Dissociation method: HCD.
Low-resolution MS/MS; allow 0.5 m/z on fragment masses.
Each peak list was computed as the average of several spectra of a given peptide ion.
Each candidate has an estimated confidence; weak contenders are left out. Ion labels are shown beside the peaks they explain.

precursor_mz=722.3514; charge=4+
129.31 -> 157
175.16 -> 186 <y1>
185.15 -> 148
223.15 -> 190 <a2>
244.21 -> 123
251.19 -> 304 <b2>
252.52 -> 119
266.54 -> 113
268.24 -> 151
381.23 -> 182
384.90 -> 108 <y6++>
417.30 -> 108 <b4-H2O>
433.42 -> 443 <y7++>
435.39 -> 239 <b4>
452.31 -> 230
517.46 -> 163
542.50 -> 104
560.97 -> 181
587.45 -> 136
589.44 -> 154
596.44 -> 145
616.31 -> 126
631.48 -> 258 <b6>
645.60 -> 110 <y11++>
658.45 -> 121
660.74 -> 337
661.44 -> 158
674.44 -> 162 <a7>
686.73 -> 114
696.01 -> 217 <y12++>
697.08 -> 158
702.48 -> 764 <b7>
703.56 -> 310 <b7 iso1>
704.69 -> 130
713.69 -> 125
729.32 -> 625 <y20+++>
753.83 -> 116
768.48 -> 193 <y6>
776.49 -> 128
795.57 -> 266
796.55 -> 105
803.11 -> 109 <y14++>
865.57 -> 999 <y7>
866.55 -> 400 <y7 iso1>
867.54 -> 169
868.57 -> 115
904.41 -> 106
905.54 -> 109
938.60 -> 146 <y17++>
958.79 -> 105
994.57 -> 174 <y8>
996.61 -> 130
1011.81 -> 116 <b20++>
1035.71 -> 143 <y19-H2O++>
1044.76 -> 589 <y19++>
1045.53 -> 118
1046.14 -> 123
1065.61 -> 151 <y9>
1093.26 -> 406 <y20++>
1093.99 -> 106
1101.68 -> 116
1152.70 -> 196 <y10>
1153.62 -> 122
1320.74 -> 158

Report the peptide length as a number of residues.
It has 27 residues.

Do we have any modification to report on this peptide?
No, there is none to report.

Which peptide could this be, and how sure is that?
* HLPSPVAPPDAAEVDTHSAEPPEVMHR | confident